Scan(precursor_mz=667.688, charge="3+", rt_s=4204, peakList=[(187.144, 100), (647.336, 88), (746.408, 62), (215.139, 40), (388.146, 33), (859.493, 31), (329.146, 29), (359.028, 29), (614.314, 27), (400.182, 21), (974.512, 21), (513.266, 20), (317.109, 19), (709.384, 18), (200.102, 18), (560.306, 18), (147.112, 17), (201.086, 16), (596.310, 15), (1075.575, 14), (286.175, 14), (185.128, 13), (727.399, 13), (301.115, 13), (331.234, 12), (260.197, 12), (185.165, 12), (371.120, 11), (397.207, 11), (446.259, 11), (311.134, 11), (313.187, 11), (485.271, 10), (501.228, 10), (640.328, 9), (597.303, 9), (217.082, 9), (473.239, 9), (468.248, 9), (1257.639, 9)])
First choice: TLAEQALAQTDLVSNDAIK
Confidence: 99%
Alternative assignments: none in contention
PTMs: none | Calculated monoisotopic mass: 2000.0426 Da | Share of listed intensity explained: 85% | Backbone bonds with an ion: 14 of 18 | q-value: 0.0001 | Precursor neutral mass: 2000.042 Da | Residues the ladder does not order: T1-L2, E4-A6, A8-Q9
Marked peaks: {"y1": 147.112, "LA internal": 185.128, "a2": 187.144, "QA internal": 200.102, "AE internal": 201.086, "b2": 215.139, "TD internal": 217.082, "y2": 260.197, "b3": 286.175, "NDA internal": 301.115, "AEQ-18 internal": 311.134, "QAL internal": 313.187, "SND internal": 317.109, "AEQ internal": 329.146, "y3": 331.234, "SNDA internal": 388.146, "b4-18": 397.207, "AEQA internal": 400.182, "y4": 446.259, "y5": 560.306, "b6-18": 596.310, "b6": 614.314, "y6": 647.336, "b7-18": 709.384, "b7": 727.399, "y7": 746.408, "y8": 859.493, "y9": 974.512, "y10": 1075.575, "y12-17": 1257.639}

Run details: Proteins were cut into peptides with trypsin. The measurements used Q Exactive as the mass spectrometer and HCD for fragmentation.